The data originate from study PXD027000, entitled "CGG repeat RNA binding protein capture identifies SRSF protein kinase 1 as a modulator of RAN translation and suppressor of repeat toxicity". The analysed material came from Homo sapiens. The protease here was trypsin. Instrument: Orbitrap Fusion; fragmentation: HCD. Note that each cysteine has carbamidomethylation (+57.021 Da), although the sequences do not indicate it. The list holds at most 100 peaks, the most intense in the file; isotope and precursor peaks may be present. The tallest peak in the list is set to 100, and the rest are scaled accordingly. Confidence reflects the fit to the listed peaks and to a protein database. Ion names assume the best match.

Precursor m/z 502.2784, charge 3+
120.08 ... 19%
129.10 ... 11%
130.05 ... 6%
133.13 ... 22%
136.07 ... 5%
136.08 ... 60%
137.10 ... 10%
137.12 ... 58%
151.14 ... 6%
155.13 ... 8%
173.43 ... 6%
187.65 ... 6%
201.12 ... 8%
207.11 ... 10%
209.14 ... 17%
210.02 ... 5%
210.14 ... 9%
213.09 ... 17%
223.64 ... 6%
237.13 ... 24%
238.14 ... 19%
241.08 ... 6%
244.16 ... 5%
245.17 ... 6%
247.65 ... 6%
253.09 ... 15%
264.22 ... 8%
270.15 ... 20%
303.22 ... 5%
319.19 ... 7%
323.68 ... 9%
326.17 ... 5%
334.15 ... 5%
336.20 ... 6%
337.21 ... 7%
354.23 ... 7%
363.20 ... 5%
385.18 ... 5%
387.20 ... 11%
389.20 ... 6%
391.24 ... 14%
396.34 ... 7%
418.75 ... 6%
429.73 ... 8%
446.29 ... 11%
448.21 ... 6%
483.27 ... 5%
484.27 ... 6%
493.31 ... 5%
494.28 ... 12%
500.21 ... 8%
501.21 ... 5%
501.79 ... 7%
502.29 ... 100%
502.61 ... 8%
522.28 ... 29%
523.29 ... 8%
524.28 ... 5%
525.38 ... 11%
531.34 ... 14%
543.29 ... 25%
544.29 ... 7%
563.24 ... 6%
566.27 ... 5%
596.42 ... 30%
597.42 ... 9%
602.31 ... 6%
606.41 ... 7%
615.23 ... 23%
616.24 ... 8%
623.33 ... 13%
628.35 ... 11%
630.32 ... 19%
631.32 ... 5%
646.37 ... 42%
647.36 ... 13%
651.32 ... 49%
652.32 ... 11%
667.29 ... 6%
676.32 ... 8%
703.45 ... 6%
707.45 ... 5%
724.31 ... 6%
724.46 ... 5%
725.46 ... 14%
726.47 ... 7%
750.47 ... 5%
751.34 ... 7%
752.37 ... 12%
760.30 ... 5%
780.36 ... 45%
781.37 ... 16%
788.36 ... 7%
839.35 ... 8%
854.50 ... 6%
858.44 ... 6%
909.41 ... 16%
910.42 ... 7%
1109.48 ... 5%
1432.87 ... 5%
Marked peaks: 133.13 -> y1-H2O, 151.14 -> y1, 245.17 -> b2-NH3, 264.22 -> y2, 326.17 -> b5++, 354.23 -> y6-H2O++, 391.24 -> b3, 396.34 -> y3, 418.75 -> y7-H2O++, 446.29 -> internal-AEK(+4)L, 483.27 -> y8-H2O++, 494.28 -> a4, 522.28 -> b4, 525.38 -> y4, 596.42 -> y5, 597.42 -> y5 isotope, 623.33 -> a5, 651.32 -> b5, 652.32 -> b5 isotope, 707.45 -> y6-H2O, 725.46 -> y6, 726.47 -> y6 isotope, 752.37 -> a6, 780.36 -> b6, 781.37 -> b6 isotope, 854.50 -> y7, 909.41 -> b7, 910.42 -> b7 isotope, 1109.48 -> b9
Suggested sequence: VR(+6)EMEEEAEK(+4)LK(+4)
Match confidence: secure
Precursor mass error: -1.1 ppm
Bond coverage: 9 of 11
Measured neutral mass: 1503.813 Da